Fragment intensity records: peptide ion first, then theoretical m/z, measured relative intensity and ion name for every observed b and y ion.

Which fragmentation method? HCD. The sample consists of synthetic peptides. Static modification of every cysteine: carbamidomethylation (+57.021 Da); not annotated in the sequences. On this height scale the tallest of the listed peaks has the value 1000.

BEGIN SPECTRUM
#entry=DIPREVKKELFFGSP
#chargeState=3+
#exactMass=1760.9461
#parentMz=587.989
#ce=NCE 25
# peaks
116.071:485 y1;
203.103:73 y2;
229.118:45 b2;
260.124:11 y3;
483.790:10 b8^2+;
548.311:13 b9^2+;
576.327:16 y10^2+;
604.854:30 b10^2+;
611.315:20 b5;
678.388:43 b11^2+;
710.383:146 b6;
751.922:103 b12^2+;
767.425:71 y13^2+;
780.433:168 b13^2+;
823.949:1000 b14^2+;
838.478:9 b7
END SPECTRUM

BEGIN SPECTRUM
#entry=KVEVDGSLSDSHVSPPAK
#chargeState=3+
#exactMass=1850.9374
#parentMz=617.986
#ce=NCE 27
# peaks
147.113:296 y1;
218.150:52 y2;
228.171:185 b2;
315.203:120 y3;
357.213:118 b3;
368.211:168 y7^2+;
411.727:580 y8^2+;
412.255:656 y4;
456.282:107 b4;
458.243:18 b9^2+;
469.241:56 y9^2+;
499.287:586 y5;
512.757:142 y10^2+;
559.272:22 b11^2+;
569.299:84 y11^2+;
571.309:125 b5;
598.356:399 y6;
612.815:53 y12^2+;
627.802:424 b12^2+;
641.325:361 y13^2+;
677.336:250 b13^2+;
698.839:500 y14^2+;
715.362:154 b7;
720.852:432 b14^2+;
735.415:127 y7;
748.373:432 y15^2+;
769.378:90 b15^2+;
812.894:1000 y16^2+;
817.905:63 b16^2+;
822.447:120 y8;
828.446:91 b8;
853.423:332 b17^2+;
862.429:594 y17^2+;
915.478:28 b9;
937.474:105 y9;
1024.506:215 y10;
1030.505:248 b10;
1117.537:89 b11;
1137.590:65 y11;
1224.622:29 y12;
1281.643:29 y13;
1353.664:32 b13;
1396.670:56 y14;
1440.697:64 b14
END SPECTRUM

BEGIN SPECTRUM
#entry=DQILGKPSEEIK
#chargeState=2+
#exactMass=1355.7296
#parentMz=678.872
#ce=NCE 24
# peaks
147.113:189 y1;
244.093:814 b2;
260.197:357 y2;
357.177:659 b3;
389.239:68 y3;
444.245:17 y8^2+;
470.261:219 b4;
500.787:232 y9^2+;
518.282:11 y4;
527.282:70 b5;
549.277:24 b10^2+;
557.329:510 y10^2+;
605.314:14 y5;
621.359:397 y11^2+;
655.377:41 b6;
702.367:840 y6;
752.430:11 b7;
830.462:136 y7;
887.483:1000 y8;
968.505:35 b9;
1000.567:699 y9;
1097.547:262 b10;
1113.651:203 y10;
1210.631:135 b11
END SPECTRUM

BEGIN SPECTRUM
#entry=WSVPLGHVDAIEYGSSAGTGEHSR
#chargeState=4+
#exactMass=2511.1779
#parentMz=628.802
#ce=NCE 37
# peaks
175.119:144 y1;
200.109:64 y3^2+;
262.151:148 y2;
274.119:257 b2;
293.141:47 y5^2+;
343.664:107 y6^2+;
372.175:134 y7^2+;
373.187:26 b3;
399.210:293 y3;
407.694:156 y8^2+;
451.210:110 y9^2+;
494.726:57 y10^2+;
528.253:97 y4;
585.274:418 y5;
588.314:20 b11^2+;
604.768:58 y12^2+;
686.322:238 y6;
743.343:1000 y7;
814.380:461 y8;
885.428:38 b17^2+;
901.412:364 y9;
988.444:190 y10;
991.500:17 b9;
1045.466:464 y11;
1062.537:44 b10;
1070.506:27 y21^2+;
1175.621:24 b11;
1208.529:164 y12;
1304.663:19 b12;
1337.572:86 y13
END SPECTRUM

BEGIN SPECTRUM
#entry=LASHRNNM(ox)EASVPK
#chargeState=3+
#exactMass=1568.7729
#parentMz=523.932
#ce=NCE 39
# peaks
147.113:192 y1;
185.128:145 b2;
244.166:1000 y2;
397.207:30 b7^2+;
430.266:41 y4;
470.725:70 b8^2+;
535.246:213 b9^2+;
570.764:127 b10^2+;
614.280:96 b11^2+;
649.817:50 y11^2+;
693.333:51 y12^2+;
728.852:43 y13^2+
END SPECTRUM

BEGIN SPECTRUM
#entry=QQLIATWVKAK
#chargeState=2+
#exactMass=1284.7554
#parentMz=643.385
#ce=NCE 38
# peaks
147.113:515 y1;
218.150:685 y2;
257.124:523 b2;
346.245:1000 y3;
370.208:248 b3;
445.313:453 y4;
631.393:305 y5;
732.440:373 y6;
803.477:828 y7;
916.561:353 y8;
1029.646:289 y9
END SPECTRUM